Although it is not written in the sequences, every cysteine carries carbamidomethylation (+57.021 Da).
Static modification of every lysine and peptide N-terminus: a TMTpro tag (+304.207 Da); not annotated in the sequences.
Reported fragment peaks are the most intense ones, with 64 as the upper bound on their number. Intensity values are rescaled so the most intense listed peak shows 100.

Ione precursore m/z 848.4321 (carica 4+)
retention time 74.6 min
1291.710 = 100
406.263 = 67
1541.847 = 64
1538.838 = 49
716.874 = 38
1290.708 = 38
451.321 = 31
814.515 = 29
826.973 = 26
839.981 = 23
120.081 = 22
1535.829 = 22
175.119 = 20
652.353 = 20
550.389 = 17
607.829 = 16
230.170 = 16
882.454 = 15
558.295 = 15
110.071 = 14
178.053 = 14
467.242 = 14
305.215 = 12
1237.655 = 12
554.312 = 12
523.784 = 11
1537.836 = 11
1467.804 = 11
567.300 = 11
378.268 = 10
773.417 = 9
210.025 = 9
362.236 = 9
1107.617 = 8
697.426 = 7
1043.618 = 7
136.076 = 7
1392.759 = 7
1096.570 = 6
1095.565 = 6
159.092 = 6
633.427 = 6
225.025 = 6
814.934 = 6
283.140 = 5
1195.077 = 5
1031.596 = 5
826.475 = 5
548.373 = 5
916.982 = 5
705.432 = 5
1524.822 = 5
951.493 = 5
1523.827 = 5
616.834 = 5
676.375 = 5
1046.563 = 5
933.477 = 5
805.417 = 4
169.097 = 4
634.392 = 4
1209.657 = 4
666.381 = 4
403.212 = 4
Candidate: AYHEQLSVSEITNACFEPANQM[+15.9949]VK
Assignment confidence: 90%
Mods: oxidation on M22 | Chemical formula: C135[13C]14H234N34[15N]4O47S2 | Theoretical neutral mass: 3389.6881 Da | Intensity explained: 26% | Species: Acyrthosiphon pisum | Stretches of unproven order: A1-H3, S9-E17, P18-Q21
Matched peaks: y(1) at 451.321, imm(F) at 120.081, y(2) at 550.389, b(8)-H2O++ at 607.829, b(7)-H2O++ at 558.295, imm(H) at 110.071, b(5)++ at 467.242, tag ion at 305.215, y(7)++ at 554.312, b(6)++ at 523.784, b(7)++ at 567.300, y(7) at 1107.617, y(3) at 697.426, y(7)-CH4SO at 1043.618, imm(Y) at 136.076, y(3)-CH4SO at 633.427, internal PAN at 283.140, b(8)++ at 616.834, b(3) at 676.375, b(6) at 1046.563, b(5) at 933.477, b(4) at 805.417, b(4)++ at 403.212
Likely interfering peptide: TPYTDVNIVTIR (2+, m/z 848.48): y(1) at 175.119, b(3) at 666.381, y(7) at 814.515, b(5) at 882.454, b(7) at 1095.565, y(11) at 1290.708

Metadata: The study's record names Acyrthosiphon pisum and Mus musculus. The sample: material: tissue membrane protein fraction (pooled TMT mix of six tissues); tmt channels: kidney, heart, brain, liver, brown adipose tissue, white adipose tissue (2 replicates each), tissue mixture; extract: SDC-ACE enriched de-palmitoylated peptides; method: TMTpro labelling, high pH RP fractionation, Orbitrap Exploris 480, HCD; fraction: high pH fraction 05. Peptides were generated by digestion with trypsin. Fragmentation = HCD.